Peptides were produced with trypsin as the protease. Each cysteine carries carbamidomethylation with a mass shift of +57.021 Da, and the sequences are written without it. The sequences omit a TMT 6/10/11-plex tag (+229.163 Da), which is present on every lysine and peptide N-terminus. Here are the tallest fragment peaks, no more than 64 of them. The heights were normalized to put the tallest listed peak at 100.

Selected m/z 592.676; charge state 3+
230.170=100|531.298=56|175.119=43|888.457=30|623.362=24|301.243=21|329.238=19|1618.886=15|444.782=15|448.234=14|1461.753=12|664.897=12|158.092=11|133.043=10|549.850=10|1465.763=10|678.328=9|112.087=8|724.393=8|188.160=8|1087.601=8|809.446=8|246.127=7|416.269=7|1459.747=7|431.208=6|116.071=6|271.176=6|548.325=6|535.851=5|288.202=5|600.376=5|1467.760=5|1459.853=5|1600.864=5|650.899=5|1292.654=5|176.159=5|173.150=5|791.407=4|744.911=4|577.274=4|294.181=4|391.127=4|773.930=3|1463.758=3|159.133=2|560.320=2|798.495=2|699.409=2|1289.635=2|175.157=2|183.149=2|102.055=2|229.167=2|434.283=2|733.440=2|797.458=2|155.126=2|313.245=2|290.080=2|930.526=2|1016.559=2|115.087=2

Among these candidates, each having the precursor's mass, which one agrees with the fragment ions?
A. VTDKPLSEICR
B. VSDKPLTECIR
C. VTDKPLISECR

B. Matches (b and y ions) = 7 for A, 17 for B and 3 for C.

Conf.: 0.99
Marked peaks:
102.055: immonium E
112.087: immonium R-NH3
133.043: immonium C(cam)
158.092: y1-NH3
175.119: y1
230.170: whole tag
271.176: y2-NH3
288.202: y2
290.080: internal-EC
301.243: a1
329.238: b1
391.127: internal-TEC
416.269: b2
431.208: y3-NH3
444.782: b4(2+)
448.234: y3
531.298: b3
549.850: b6(2+)
560.320: internal-SDK
577.274: y4
600.376: b7(2+)
623.362: y8(2+)
664.897: b8(2+)
678.328: y5
724.393: y10(2+)
744.911: b9(2+)
791.407: y6
888.457: y7